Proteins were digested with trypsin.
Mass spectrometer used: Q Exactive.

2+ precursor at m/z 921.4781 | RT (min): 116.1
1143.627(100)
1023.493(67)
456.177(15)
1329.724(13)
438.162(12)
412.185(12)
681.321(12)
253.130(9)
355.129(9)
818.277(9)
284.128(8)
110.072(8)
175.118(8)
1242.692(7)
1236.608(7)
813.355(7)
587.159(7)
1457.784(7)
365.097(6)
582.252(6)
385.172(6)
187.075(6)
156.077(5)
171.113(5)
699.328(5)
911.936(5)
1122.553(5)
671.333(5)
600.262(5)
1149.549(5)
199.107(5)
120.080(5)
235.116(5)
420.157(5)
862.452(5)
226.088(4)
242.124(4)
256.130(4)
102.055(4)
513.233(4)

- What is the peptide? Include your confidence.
  TPGEQSVPALNLQNAFR
P(correct): 0.99

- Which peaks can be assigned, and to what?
  102.06 immonium E, 120.08 immonium F, 171.11 a2, 175.12 y1, 199.11 b2, 256.13 b3, 385.17 b4, 412.19 PGEQ internal, 513.23 b5, 582.25 b6-H2O, 600.26 b6, 671.33 a7, 681.32 b7-H2O, 699.33 b7, 862.45 y7, 1143.63 y10, 1242.69 y11, 1329.72 y12, 1457.78 y13

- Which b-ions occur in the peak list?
  b2, b3, b4, b5, b6 and b7.

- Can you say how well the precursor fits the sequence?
  The m/z calculates to 921.4789, so the error is -0.8 ppm.

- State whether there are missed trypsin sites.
  No, none.

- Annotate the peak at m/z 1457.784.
  Ion y13 is the peak at m/z 1457.784: the last 13 residues (QSVPALNLQNAFR), charge 1+.